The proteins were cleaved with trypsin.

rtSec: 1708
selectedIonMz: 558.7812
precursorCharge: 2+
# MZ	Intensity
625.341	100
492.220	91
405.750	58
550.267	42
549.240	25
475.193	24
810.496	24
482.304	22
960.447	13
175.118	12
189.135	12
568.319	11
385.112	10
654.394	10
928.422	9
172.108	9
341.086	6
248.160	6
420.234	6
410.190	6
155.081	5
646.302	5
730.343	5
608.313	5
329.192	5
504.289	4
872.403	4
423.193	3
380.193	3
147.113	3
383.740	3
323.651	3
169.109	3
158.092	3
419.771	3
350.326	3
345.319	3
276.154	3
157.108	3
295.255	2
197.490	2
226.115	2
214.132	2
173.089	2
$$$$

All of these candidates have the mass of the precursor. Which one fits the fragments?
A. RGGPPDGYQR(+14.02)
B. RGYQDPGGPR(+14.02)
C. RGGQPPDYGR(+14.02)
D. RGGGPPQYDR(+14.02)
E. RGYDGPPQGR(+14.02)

Candidate E.

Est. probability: 90%
Peak assignments: 625.34 y6, 492.22 b4, 550.27 precursor-NH3^2+, 549.24 b5, 475.19 b4-NH3, 960.45 y9, 189.14 y1, 568.32 y5, 928.42 b9, 172.11 y1-NH3, 155.08 internal GP, 646.30 b6, 608.31 y6-NH3, 380.19 internal GPPQ, 323.65 b6^2+, 276.15 y5-NH3^2+, 214.13 b2